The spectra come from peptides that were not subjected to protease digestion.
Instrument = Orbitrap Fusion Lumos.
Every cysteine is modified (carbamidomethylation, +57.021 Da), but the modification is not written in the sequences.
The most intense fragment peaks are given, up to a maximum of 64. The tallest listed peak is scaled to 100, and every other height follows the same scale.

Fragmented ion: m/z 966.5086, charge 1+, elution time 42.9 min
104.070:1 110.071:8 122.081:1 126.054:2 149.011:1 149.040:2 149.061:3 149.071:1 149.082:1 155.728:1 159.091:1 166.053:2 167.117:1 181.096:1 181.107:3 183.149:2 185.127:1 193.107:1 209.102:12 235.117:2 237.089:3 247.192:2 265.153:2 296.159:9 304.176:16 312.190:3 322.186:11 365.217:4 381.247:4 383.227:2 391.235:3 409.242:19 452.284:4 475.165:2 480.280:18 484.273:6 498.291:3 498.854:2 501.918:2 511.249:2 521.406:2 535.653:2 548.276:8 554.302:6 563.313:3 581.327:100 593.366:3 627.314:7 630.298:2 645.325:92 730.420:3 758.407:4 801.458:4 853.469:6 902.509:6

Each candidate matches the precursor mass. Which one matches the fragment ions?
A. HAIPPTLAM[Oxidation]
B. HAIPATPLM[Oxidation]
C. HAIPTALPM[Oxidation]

HAIPPTLAM[Oxidation], listed as A. Tally of matched b and y ions: 9 for A, 7 for B and 7 for C.

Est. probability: 99%
Peak assignments:
110.071 imm(H)
166.053 y1
181.107 a2
209.102 b2
237.089 y2
296.159 int. PPT
312.190 int. PTL
322.186 b3
383.227 int. PTLA
409.242 int. IPPT
480.280 int. PPTLA
484.273 y5-64
548.276 y5
581.327 y6-64
627.314 y6-18
645.325 y6
730.420 b7
758.407 y7
801.458 b8
902.509 prec-64